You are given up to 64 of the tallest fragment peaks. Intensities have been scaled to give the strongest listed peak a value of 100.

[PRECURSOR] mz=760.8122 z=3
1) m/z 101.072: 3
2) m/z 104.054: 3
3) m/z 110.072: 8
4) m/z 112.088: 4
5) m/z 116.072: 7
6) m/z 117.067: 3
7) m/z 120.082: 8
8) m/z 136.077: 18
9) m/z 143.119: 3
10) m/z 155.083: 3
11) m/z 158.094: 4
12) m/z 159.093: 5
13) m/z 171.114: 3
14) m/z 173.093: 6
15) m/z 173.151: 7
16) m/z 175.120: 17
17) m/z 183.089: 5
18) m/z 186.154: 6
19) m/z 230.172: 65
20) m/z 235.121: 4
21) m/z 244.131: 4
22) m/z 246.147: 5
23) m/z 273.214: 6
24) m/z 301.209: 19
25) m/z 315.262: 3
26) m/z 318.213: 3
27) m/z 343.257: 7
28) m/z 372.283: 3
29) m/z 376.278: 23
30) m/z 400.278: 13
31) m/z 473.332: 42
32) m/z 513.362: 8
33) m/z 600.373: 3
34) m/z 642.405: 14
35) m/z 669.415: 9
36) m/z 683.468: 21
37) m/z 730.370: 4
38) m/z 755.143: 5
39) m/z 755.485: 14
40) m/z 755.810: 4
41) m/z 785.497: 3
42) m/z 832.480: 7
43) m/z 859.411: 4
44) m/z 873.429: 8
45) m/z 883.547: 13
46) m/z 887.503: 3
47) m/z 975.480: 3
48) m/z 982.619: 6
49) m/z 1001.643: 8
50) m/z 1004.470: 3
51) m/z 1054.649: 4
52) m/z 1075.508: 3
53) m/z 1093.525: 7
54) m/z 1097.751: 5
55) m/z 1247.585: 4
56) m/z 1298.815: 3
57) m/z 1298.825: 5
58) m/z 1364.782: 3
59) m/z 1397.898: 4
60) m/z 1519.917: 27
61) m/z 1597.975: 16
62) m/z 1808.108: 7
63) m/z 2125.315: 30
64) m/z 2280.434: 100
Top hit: [TMT6plex]-AVLELQVSNGK[TMT6plex]PLPK[TMT6plex], probability 99%
PTMs: a TMT 6/10/11-plex tag on the N-terminus, a TMT 6/10/11-plex tag on K11 and a TMT 6/10/11-plex tag on K15
Precursor mass error: -1.7 ppm
Explained intensity: 59%
Bonds covered: 11 of 14
Order not fixed by the main ion series: S8-N9, G10-K11, P12-L13
Annotated peaks:
1) m/z 101.072: 3 imm Q
2) m/z 104.054: 3 none
3) m/z 110.072: 8 none
4) m/z 112.088: 4 none
5) m/z 116.072: 7 none
6) m/z 117.067: 3 none
7) m/z 120.082: 8 none
8) m/z 136.077: 18 none
9) m/z 143.119: 3 none
10) m/z 155.083: 3 none
11) m/z 158.094: 4 none
12) m/z 159.093: 5 none
13) m/z 171.114: 3 none
14) m/z 173.093: 6 none
15) m/z 173.151: 7 none
16) m/z 175.120: 17 none
17) m/z 183.089: 5 none
18) m/z 186.154: 6 none
19) m/z 230.172: 65 intact tag
20) m/z 235.121: 4 none
21) m/z 244.131: 4 none
22) m/z 246.147: 5 none
23) m/z 273.214: 6 a(1)
24) m/z 301.209: 19 b(1)
25) m/z 315.262: 3 none
26) m/z 318.213: 3 none
27) m/z 343.257: 7 none
28) m/z 372.283: 3 a(2)
29) m/z 376.278: 23 y(1)
30) m/z 400.278: 13 b(2)
31) m/z 473.332: 42 y(2)
32) m/z 513.362: 8 b(3)
33) m/z 600.373: 3 none
34) m/z 642.405: 14 b(4)
35) m/z 669.415: 9 none
36) m/z 683.468: 21 y(4)
37) m/z 730.370: 4 none
38) m/z 755.143: 5 parent-17^3
39) m/z 755.485: 14 b(5)
40) m/z 755.810: 4 none
41) m/z 785.497: 3 none
42) m/z 832.480: 7 none
43) m/z 859.411: 4 none
44) m/z 873.429: 8 none
45) m/z 883.547: 13 b(6)
46) m/z 887.503: 3 none
47) m/z 975.480: 3 none
48) m/z 982.619: 6 b(7)
49) m/z 1001.643: 8 none
50) m/z 1004.470: 3 none
51) m/z 1054.649: 4 none
52) m/z 1075.508: 3 none
53) m/z 1093.525: 7 none
54) m/z 1097.751: 5 y(6)
55) m/z 1247.585: 4 none
56) m/z 1298.815: 3 y(8)
57) m/z 1298.825: 5 none
58) m/z 1364.782: 3 none
59) m/z 1397.898: 4 y(9)
60) m/z 1519.917: 27 none
61) m/z 1597.975: 16 b(11)
62) m/z 1808.108: 7 b(13)
63) m/z 2125.315: 30 none
64) m/z 2280.434: 100 parent

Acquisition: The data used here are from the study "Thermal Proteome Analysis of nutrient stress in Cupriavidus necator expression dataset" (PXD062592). Sample source (organism): Cupriavidus necator H16. Experimental condition: strain: H16; material: cells. The protease here was trypsin. These spectra were measured on Q Exactive. The peak lists were processed by MaxQuant, which moves fragments of known charge to their 1+ m/z.